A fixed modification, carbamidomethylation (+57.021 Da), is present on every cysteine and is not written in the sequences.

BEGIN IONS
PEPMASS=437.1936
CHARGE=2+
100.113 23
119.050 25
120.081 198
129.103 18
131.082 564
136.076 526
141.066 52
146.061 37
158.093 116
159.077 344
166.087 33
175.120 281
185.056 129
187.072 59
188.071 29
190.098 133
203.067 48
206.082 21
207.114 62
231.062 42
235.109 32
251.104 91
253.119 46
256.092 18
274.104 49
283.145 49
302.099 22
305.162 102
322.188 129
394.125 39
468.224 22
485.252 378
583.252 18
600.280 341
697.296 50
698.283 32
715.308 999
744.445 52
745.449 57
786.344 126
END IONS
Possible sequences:
- SADDYFR (99%)
Mods: none; Precursor mass error: +7.1 ppm; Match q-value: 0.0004; Protein match: Na(+)/H(+) exchange regulatory cofactor NHE-RF1 (MGAL_10B090183, A0A8B6EU84); Protein's organism: Mytilus galloprovincialis; Measured neutral mass: 872.373 Da; Residues the ladder does not order: none
Interpreted peaks: imm. F at 120.081; a2 at 131.082; imm. Y at 136.076; b2-H2O at 141.066; y1-NH3 at 158.093; b2 at 159.077; y1 at 175.120; internal AD at 187.072; internal DD-CO at 203.067; internal DD at 231.062; b3-H2O at 256.092; b3 at 274.104; internal ADD at 302.099; y2-NH3 at 305.162; y2 at 322.188; internal DDY at 394.125; y3-NH3 at 468.224; y3 at 485.252; y4-NH3 at 583.252; y4 at 600.280; y5-H2O at 697.296; y5-NH3 at 698.283; y5 at 715.308; y6 at 786.344

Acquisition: The sample under study is from Mytilus galloprovincialis. Marine mussels were exposed for 3 days to benzo[a]pyrene, fullerene (nC60) or mixtures of benzo[a]pyrene with 1 mg/L nC60, against a DMSO vehicle control, to study the interaction of the two contaminants. Label-free shotgun proteomics of digestive gland tissue (3 pooled mussels per replicate) was used alongside DNA damage biomarkers and chemical uptake measurements. The digestion used trypsin. Mass spectrometer used: LTQ Orbitrap Velos.